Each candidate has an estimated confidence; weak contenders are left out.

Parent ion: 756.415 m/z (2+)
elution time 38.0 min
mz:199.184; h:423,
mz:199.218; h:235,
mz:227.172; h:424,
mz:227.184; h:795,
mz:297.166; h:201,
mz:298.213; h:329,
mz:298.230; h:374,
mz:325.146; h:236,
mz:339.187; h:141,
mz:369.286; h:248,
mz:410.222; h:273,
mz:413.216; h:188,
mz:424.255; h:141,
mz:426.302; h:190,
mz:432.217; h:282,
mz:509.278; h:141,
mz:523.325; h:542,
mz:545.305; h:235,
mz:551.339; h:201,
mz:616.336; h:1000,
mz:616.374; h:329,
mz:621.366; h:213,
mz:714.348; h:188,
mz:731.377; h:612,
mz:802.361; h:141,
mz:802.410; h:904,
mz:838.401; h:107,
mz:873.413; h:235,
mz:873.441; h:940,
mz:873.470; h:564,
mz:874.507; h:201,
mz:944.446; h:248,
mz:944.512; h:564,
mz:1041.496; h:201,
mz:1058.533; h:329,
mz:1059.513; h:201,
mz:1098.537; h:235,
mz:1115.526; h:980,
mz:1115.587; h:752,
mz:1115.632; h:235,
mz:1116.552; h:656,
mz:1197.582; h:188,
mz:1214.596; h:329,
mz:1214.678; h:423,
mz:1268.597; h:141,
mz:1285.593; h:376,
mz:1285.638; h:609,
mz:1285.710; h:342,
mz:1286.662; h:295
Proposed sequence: LIAVGNAAADAIGEAR (very high)
Formula: C64H110N20O22
Monoisotopic mass: 1510.8104 Da
Explained intensity: 53%
Fragment annotation: y4 432.217; y5 545.305; y6 616.336; y7 731.377; y8 802.410; y9 873.441; y10 944.512; y11 1058.533; y12 1115.526; y13 1214.596; y14 1285.638; b2 227.172; b3 298.213; y7-NH3 714.348; y11-NH3 1041.496; y12-NH3 1098.537; y13-NH3 1197.582; y14-NH3 1268.597; b6-NH3 551.339; b7-H2O 621.366; a2 199.184; y14 iso1 1286.662

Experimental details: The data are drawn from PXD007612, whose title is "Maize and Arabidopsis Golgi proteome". Species in the dataset: Arabidopsis thaliana and Zea mays. Proteins were cut into peptides with trypsin. Acquisition was done on TripleTOF 5600.